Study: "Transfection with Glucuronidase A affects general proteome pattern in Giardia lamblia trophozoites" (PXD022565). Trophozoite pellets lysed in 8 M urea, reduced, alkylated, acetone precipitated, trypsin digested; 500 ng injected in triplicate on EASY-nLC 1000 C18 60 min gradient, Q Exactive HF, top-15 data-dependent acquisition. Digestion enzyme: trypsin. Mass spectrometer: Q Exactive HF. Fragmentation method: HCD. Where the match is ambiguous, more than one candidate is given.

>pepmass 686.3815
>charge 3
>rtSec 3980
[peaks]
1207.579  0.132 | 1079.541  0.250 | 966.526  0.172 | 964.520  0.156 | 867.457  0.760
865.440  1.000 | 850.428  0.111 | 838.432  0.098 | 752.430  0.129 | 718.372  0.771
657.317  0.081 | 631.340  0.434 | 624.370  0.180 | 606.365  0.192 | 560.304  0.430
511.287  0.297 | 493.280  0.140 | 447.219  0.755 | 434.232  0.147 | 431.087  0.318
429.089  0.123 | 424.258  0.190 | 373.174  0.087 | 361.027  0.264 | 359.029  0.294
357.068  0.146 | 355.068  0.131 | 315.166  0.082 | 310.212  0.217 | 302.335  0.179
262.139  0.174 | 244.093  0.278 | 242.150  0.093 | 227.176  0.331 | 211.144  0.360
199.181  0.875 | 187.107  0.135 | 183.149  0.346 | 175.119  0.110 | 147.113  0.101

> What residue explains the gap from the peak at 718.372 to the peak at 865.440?
Subtraction gives 147.068, which matches the residue mass of phenylalanine (F) (147.068).

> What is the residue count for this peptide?
19 residues long.

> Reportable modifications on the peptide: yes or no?
No, there is none to report.

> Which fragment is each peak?
* 147.11 = y1 +K
* 262.14 = y2 +D
* 447.22 = y4 +GQ
* 560.30 = y5 +I
* 631.34 = y6 +A
* 718.37 = y7 +S
* 865.44 = y8 +F
* 1079.54 = y10 +DV
* 867.46 = y16++
* 227.18 = b2 +LI
* 373.17 = y3-NH3
* 199.18 = a2
* 183.15 = int IP-CO
* 211.14 = int IP
* 242.15 = int LQ
* 244.09 = int QD
* 310.21 = int PIV
* 315.17 = int NSL
* 424.26 = int PIVN
* 511.29 = int PIVNS
* 624.37 = int PIVNSL

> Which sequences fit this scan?
LIPIVNSLQDVFSAIGQDK (confidence 99%)